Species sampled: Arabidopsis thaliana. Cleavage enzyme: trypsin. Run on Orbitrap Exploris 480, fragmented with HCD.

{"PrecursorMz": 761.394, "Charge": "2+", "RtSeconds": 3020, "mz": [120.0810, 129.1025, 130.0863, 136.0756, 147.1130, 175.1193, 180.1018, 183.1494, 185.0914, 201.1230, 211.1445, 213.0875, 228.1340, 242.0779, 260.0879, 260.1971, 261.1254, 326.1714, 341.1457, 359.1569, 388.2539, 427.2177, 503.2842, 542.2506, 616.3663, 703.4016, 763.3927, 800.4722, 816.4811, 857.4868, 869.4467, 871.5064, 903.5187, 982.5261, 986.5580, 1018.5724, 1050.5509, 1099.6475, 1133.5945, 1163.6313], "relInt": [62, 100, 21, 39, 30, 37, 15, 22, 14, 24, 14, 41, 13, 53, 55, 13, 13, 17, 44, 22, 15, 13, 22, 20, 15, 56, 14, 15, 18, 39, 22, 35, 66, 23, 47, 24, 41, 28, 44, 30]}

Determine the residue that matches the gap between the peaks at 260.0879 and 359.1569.
The gap is 99.0690, which matches valine (V), residue mass 99.0684.

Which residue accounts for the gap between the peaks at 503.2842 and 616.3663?
The step is 113.0821; leucine or isoleucine (L/I) has residue mass 113.0841 and matches it.

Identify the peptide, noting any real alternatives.
DGSVLM[Oxidation]SISLDQLK, firm, 99%

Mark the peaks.
y1 +K	147.1130
y2 +L	260.1971
y3 +Q	388.2539
y4 +D	503.2842
y5 +L	616.3663
y6 +S	703.4016
y7 +I	816.4811
y8 +S	903.5187
y9 +M[Oxidation]	1050.5509
y10 +L	1163.6313
b3 +DGS	260.0879
b4 +V	359.1569
y1-18	129.1025
y1-17	130.0863
y9-64	986.5580
b3-18	242.0779
b4-18	341.1457
int SI	201.1230
int LM[Oxidation]	261.1254

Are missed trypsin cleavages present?
Zero.

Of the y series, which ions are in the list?
y1, y2, y3, y4, y5, y6, y7, y8, y9 and y10.